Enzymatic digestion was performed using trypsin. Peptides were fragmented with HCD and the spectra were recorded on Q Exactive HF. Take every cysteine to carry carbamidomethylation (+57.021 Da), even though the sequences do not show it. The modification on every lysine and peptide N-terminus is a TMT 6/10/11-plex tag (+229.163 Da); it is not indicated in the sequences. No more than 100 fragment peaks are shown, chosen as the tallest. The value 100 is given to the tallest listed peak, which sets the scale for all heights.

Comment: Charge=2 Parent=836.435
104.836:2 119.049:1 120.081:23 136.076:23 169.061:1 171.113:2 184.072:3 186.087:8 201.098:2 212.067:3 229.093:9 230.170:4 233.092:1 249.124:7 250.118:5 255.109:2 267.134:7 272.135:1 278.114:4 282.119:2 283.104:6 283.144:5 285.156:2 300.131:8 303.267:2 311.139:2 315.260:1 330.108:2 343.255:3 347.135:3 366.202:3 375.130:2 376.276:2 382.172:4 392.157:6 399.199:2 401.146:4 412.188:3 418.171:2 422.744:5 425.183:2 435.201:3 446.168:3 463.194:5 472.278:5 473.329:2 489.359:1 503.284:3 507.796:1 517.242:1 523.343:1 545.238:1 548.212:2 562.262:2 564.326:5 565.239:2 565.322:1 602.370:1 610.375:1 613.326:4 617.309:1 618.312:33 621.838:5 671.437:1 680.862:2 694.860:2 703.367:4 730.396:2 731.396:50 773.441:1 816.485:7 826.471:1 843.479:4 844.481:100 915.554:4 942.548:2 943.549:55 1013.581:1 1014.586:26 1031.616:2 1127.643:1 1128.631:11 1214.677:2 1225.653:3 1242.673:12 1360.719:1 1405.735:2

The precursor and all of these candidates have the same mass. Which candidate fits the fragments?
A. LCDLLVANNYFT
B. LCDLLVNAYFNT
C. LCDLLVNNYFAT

Option A. Tally of matched b and y ions: 11 for A, 7 for B and 6 for C.

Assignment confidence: 0.99
Ion assignments:
120.081  imm. F
136.076  imm. Y
171.113  internal-VA
186.087  internal-AN
201.098  internal-NN-CO
229.093  internal-NN
230.170  intact tag
249.124  y2-H2O
250.118  internal-NY-CO
267.134  y2
278.114  internal-NY
283.144  internal-YF-CO
285.156  internal-VAN
300.131  internal-ANN
311.139  internal-YF
315.260  a1
343.255  b1
392.157  internal-NNY
399.199  internal-VANN
412.188  y3-H2O
425.183  internal-NYF
463.194  internal-ANNY
503.284  b2
618.312  b3
731.396  b4
816.485  a5
826.471  b5-H2O
844.481  b5
915.554  a6
943.549  b6
1014.586  b7
1128.631  b8
1214.677  a9
1225.653  b9-NH3
1242.673  b9
1405.735  b10